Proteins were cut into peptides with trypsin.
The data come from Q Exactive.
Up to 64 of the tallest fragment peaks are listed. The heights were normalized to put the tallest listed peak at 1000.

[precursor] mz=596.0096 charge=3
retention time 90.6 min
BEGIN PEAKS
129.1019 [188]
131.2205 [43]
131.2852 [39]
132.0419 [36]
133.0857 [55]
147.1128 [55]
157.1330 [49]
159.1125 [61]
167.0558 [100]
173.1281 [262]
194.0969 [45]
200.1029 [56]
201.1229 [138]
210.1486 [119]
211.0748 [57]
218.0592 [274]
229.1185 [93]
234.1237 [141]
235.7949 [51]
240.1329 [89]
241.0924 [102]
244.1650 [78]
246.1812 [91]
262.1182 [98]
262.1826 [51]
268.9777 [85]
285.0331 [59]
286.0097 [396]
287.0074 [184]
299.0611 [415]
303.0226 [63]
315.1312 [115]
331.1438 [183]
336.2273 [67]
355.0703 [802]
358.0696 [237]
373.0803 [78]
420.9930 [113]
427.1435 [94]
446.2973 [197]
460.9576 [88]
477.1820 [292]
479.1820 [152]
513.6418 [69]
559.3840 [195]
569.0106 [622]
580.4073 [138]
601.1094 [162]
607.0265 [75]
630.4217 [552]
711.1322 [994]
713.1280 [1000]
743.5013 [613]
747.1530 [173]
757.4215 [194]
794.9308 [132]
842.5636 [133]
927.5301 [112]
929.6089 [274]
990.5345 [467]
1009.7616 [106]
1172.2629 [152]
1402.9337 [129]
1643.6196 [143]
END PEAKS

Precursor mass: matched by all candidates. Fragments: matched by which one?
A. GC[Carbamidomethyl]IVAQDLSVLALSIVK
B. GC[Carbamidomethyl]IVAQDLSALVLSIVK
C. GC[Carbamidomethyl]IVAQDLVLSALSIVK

Chosen: A (GC[Carbamidomethyl]IVAQDLSVLALSIVK).

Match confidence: 99%
Matched peaks: 743.5013 (y7), 630.4217 (y6), 929.6089 (y9), 218.0592 (b2), 446.2973 (y4), 559.3840 (y5), 129.1019 (y1-H2O), 331.1438 (b3), 842.5636 (y8), 315.1312 (int(AQD)), 246.1812 (y2), 147.1128 (y1)